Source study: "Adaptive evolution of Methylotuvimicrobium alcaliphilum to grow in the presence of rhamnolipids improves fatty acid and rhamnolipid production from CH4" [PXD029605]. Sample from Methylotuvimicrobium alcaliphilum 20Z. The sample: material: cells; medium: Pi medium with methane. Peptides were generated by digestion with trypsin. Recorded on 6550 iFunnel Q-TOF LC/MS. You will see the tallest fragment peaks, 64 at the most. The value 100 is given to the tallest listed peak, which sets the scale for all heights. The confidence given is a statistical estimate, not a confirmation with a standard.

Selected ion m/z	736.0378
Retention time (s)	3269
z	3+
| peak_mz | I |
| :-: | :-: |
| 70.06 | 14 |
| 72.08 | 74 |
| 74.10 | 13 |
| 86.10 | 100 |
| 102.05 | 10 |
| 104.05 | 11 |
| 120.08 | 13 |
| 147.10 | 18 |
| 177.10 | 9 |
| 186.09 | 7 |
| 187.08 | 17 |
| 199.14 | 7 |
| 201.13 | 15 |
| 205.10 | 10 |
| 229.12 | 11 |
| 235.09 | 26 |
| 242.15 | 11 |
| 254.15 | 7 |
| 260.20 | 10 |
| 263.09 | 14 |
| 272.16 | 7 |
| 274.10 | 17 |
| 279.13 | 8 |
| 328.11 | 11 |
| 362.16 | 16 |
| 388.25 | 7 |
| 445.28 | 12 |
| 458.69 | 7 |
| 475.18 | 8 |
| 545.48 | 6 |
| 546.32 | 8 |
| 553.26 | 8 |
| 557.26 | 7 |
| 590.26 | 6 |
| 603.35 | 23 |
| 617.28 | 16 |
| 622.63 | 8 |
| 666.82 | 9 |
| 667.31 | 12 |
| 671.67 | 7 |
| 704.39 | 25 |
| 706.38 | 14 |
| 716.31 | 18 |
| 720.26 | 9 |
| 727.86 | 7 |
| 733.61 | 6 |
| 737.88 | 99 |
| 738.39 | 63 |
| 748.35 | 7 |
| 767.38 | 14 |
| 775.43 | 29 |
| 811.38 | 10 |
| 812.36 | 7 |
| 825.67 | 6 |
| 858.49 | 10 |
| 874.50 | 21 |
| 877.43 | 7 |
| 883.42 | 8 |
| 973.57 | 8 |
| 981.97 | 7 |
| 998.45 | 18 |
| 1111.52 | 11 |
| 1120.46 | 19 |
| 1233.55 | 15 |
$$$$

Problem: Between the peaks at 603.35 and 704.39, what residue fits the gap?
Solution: The residue mass of threonine (T) is 101.05, which matches the gap of 101.04.

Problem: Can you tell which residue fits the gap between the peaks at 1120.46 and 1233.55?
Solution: Subtraction gives 113.09, which matches the residue mass of leucine or isoleucine (L/I) (113.08).

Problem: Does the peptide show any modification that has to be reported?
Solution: No, there is none to report.

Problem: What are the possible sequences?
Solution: {"SGETEDTTIADLVVATGTGQIK": "secure, 99%"}

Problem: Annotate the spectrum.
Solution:
| m/z | ion |
|---|---|
| 260.20 | y2 |
| 388.25 | y3 |
| 445.28 | y4 |
| 546.32 | y5 |
| 603.35 | y6 |
| 704.39 | y7 |
| 775.43 | y8 |
| 874.50 | y9 |
| 973.57 | y10 |
| 274.10 | b3 |
| 720.26 | b7 |
| 1120.46 | b11 |
| 1233.55 | b12 |
| 254.15 | internal VAT-H2O |
| 272.16 | internal VAT |
| 72.08 | imm. V |
| 86.10 | imm. L/I |
| 102.05 | imm. E |

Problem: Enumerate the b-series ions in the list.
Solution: b3, b7, b11 and b12.

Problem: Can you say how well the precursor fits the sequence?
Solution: m/z calculated: 736.0410. Resulting error: -4.4 ppm.

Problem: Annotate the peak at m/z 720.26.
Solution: m/z 720.26: b7, the first 7 residues (SGETEDT), charge 1+.